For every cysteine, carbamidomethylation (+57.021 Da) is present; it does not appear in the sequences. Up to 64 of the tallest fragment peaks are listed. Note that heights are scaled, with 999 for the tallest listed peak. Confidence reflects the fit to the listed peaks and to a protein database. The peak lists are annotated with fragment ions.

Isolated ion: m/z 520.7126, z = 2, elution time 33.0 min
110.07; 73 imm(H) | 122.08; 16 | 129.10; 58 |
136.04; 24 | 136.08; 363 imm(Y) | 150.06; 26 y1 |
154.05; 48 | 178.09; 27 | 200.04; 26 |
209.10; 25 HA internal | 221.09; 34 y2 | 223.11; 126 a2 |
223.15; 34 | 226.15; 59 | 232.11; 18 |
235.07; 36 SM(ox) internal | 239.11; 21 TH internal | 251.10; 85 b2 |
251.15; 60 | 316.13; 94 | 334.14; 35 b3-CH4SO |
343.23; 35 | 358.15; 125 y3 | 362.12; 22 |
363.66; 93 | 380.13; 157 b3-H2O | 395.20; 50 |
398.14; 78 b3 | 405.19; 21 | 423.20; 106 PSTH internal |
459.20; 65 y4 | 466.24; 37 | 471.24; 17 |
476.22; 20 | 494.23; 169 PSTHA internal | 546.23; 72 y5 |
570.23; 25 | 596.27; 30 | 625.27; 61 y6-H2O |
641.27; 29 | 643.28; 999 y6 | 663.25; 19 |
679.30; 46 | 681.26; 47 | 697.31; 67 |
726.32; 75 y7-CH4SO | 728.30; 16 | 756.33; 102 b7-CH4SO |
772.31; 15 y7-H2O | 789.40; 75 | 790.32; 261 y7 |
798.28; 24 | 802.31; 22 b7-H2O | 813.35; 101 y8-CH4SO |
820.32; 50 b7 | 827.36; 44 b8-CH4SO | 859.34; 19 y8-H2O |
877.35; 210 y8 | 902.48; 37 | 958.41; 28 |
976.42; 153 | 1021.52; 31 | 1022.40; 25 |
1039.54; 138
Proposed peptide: YSM(ox)PSTHAM
Confidence: firm, 99%
Not ruled out: none close
Modified residues: oxidation on M3 | Molecular formula: C43H65N11O15S2 | Error: +0.3 ppm | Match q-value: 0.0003 | Residues the ladder does not order: none

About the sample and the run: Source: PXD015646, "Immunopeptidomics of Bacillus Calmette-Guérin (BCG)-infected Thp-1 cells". Keep in mind that nobody digested this sample with a protease before measuring it. The instrument used was Orbitrap Fusion Lumos.